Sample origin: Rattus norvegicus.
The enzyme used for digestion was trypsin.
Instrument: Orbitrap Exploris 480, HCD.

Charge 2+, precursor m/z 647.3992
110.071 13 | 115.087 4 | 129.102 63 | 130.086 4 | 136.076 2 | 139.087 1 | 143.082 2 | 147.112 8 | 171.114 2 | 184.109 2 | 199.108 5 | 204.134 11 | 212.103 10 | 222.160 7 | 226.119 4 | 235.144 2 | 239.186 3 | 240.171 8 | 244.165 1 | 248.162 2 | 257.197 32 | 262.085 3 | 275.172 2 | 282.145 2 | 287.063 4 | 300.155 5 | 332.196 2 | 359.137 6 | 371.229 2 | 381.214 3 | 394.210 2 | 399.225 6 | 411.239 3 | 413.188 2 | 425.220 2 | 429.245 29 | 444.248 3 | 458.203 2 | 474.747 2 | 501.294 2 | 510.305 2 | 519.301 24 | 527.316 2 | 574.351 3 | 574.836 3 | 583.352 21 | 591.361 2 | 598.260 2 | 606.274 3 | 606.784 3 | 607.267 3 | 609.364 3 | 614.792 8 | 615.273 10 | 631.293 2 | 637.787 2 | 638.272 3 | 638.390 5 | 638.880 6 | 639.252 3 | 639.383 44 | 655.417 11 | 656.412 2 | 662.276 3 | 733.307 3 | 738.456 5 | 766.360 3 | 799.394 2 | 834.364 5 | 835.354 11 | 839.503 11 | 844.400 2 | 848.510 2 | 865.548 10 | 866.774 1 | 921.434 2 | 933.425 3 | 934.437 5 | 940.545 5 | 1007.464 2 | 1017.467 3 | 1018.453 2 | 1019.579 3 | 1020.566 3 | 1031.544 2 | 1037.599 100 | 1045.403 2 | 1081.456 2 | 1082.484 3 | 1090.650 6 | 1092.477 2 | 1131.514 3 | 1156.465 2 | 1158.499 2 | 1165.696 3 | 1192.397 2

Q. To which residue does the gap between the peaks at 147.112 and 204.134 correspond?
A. Gap of 57.022 observed, consistent with residue mass 57.021 for glycine (G).

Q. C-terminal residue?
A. Lysine (K)

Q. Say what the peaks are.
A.
1037.60 → y10
129.10 → y1-H2O
639.38 → y6
257.20 → b2
429.25 → y4
519.30 → y10 2+
583.35 → y11 2+
204.13 → y2
655.42 → b6
839.50 → y8
865.55 → b8
147.11 → y1
240.17 → b2-NH3
399.23 → PTTV internal
638.88 → parent-NH3 2+
1090.65 → b10
738.46 → y7
199.11 → PT internal
940.55 → y9
638.39 → parent-H2O 2+
300.16 → PTT internal
226.12 → PQ internal
130.09 → y1-NH3
1019.58 → y10-H2O
1165.70 → y11
239.19 → b2-H2O
1020.57 → y10-NH3
609.36 → PTTVPL internal
411.24 → y4-H2O
574.84 → y11-NH3 2+
574.35 → b11 2+
282.15 → PTT-H2O internal
171.11 → PT-CO internal
510.31 → y10-H2O 2+
332.20 → y3
848.51 → b8-NH3

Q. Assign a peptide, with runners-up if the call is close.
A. KKPTTVPLPQGK
Match confidence: confident

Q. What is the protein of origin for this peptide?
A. SEC63 homolog, protein translocation regulator (Sec63, A0A8I5ZYJ9), residues 534 to 545.

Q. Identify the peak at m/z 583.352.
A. For m/z 583.352, the assignment is y11 2+: the last 11 residues (KPTTVPLPQGK), charge 2+.